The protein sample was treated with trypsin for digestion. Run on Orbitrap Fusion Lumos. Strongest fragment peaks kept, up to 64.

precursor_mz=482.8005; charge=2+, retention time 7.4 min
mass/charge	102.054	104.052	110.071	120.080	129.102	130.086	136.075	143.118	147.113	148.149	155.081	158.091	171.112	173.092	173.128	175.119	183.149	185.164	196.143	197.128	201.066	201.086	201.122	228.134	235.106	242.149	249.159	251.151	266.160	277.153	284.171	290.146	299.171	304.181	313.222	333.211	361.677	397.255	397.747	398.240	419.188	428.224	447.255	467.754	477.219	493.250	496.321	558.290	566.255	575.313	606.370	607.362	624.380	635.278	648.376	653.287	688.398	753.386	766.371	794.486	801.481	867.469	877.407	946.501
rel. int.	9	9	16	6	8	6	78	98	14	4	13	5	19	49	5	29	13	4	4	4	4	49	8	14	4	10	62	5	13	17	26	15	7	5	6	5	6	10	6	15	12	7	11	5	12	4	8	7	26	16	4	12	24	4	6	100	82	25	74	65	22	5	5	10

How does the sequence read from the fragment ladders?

The precursor's neutral mass is 963.586 Da, given m/z 482.8005 and charge 2+.

y series, C-terminal end first, starting from the mass of water plus a proton (19.018):
y1 147.113: +128.095 = K
y2 284.171: +137.058 = H
y3 397.255: +113.084 = L/I
y4 496.321: +99.066 = V
y5 624.380: +128.059 = Q
y7 794.486: +170.106 = tentatively A + V, or G + L/I, order unknown
Delta mass, final y ion to intact peptide (MH+): 170.11 = tentatively A + V, or G + L/I, order unknown

b series (read from the N-terminus; start 1.007, a proton):
b2 171.112: +170.105 = tentatively A + V, or G + L/I, order unknown
b3 228.134: +57.022 = G

From b 228.134, y 624.380 and the neutral mass: 113.09 = L/I

Putting the steps together: {170.105}GLQVLHK. This is not a full sequence. L is written for L/I.

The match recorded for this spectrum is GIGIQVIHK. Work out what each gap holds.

170.105 Da is GI, whose residues add up to 170.106.
Whole peptide: calculated 963.587 Da, measured 963.586.

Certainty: high
Peak labels:
ion	m/z
imm. H	110.071
y1-H2O	129.102
y1-NH3	130.086
a2	143.118
y1	147.113
b2	171.112
b3	228.134
y2-H2O	266.160
y2	284.171
int(GIQ)	299.171
y5-NH3++	304.181
y3	397.255
y7++	397.747
int(GIQV)	398.240
y4	496.321
y5	624.380
y7	794.486